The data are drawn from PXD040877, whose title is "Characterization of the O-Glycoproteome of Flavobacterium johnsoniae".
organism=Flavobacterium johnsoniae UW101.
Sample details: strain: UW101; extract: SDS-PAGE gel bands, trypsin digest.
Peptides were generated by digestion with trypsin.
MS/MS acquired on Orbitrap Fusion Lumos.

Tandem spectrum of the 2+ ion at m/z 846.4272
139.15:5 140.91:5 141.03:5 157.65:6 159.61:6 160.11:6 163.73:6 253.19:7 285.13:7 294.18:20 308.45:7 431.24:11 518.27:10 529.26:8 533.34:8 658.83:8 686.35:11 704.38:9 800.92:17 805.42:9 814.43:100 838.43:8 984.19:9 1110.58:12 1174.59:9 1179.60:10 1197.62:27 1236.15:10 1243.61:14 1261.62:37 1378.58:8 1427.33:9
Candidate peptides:
* M[+15.9949]TNGDRLAISVSHFK [90%]
Mods: oxidation on M1
Formula: C72H118N22O23S
Calculated monoisotopic mass: 1690.8461 Da
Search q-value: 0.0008
Measured neutral mass: 1690.840 Da
Stretches of unproven order: M1-I9, S10-V11, F14-K15
Assigned peaks: y_2 294.18, y_3 431.24, y_4 518.27, y_6 704.38, b_11 1174.59, b_12 1261.62, b_10-H2O^2 529.26, b_12-CH4SO 1197.62, b_12-H2O 1243.61, precursor-CH4SO^2 814.43